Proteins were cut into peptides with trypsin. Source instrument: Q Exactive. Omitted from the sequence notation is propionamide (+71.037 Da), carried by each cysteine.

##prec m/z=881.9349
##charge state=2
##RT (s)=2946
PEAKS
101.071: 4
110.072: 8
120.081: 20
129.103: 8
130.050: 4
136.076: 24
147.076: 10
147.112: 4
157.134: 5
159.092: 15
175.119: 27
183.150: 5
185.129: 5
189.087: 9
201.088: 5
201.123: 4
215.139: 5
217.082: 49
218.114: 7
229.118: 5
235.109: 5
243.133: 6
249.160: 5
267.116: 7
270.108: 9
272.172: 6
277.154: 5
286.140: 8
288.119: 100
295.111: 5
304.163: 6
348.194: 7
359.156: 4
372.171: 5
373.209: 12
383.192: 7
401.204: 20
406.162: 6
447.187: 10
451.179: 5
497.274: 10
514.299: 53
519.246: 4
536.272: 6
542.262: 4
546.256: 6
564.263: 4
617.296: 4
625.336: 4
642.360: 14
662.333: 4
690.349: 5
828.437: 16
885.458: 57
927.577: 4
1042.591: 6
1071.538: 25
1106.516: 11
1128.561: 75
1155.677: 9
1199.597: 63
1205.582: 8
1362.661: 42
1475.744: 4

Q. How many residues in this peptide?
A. It contains 15 residues.

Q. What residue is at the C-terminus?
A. R = arginine.

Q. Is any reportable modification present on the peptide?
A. No modification to report.

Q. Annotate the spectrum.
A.
288.12,b(3)
1128.56,y(9)
1199.60,y(10)
885.46,y(7)
514.30,y(4)
217.08,b(2)
1362.66,y(11)
175.12,y(1)
1071.54,y(8)
136.08,imm(Y)
401.20,b(4)
828.44,y(6)
159.09,imm(W)
642.36,y(5)
373.21,a(4)
497.27,y(4)-NH3
189.09,a(2)
270.11,b(3)-H2O
348.19,internal ALY
383.19,b(4)-H2O
546.26,b(5)-H2O
243.13,internal LE
536.27,y(8)(2+)
304.16,y(2)
201.09,internal EA
185.13,internal AL
249.16,internal LY-CO
215.14,internal LE-CO
277.15,internal LY
235.11,internal YA
157.13,internal AL-CO
625.34,y(5)-NH3
101.07,imm(Q)
617.30,b(6)-H2O
564.26,b(5)
1475.74,y(12)

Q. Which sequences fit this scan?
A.
  SEALYAGWGWQPLER: confident
Further peaks fit a co-eluting peptide: PSFDIVSEIDMQEVR, charge 2, m/z 882.93; its peaks: b(4) 447.19, y(5) 662.33, y(9) 1106.52, y(10) 1205.58